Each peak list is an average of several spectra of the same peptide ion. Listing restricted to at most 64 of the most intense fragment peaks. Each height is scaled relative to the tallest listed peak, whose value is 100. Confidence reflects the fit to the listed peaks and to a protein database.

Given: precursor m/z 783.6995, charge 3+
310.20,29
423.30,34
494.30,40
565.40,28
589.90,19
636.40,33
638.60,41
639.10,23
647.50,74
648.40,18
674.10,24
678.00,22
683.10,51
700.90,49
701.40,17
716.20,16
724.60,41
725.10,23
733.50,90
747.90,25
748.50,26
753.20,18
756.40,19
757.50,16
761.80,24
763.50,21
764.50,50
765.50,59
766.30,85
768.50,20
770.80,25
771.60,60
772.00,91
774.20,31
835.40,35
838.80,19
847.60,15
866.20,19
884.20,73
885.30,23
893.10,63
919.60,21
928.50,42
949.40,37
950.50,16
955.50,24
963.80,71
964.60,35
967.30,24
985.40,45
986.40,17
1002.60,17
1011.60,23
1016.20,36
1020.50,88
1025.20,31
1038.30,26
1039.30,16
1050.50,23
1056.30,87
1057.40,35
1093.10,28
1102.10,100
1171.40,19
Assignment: EGNPEEDITADQTNAQAAALYK
Confidence: firm, 99%
Protein match: Macrophage-capping protein (Capg, Q6AYC4) | Residues: 233-254 | Species: Rattus norvegicus | Stretches of unproven order: E1-N3, P4-E6, D7-I8
Interpreted peaks: 310.20 = y2; 423.30 = y3; 494.30 = y4; 565.40 = y5; 589.90 = y11^2+; 636.40 = y6; 639.10 = b6-17 or y12-17^2+; 647.50 = y12^2+; 683.10 = y13^2+; 700.90 = b13^2+; 733.50 = y14^2+; 753.20 = b7-18; 764.50 = y7; 835.40 = y8; 847.60 = y16^2+; 884.20 = b8; 885.30 = b8 iso1; 893.10 = b17^2+; 919.60 = b18-18^2+; 928.50 = b18^2+; 949.40 = y9; 950.50 = y9 iso1; 963.80 = b19^2+; 967.30 = b9-18 or y18-18^2+; 985.40 = b9; 986.40 = b9 iso1; 1011.60 = b20-18^2+; 1020.50 = b20^2+; 1025.20 = y19^2+; 1050.50 = y10; 1056.30 = b10; 1057.40 = b10 iso1; 1093.10 = b21-18^2+; 1102.10 = b21^2+; 1171.40 = b11

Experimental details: The origin of the sample is Rattus norvegicus. These are CID spectra. MS2 resolution: low (0.5 m/z tolerance).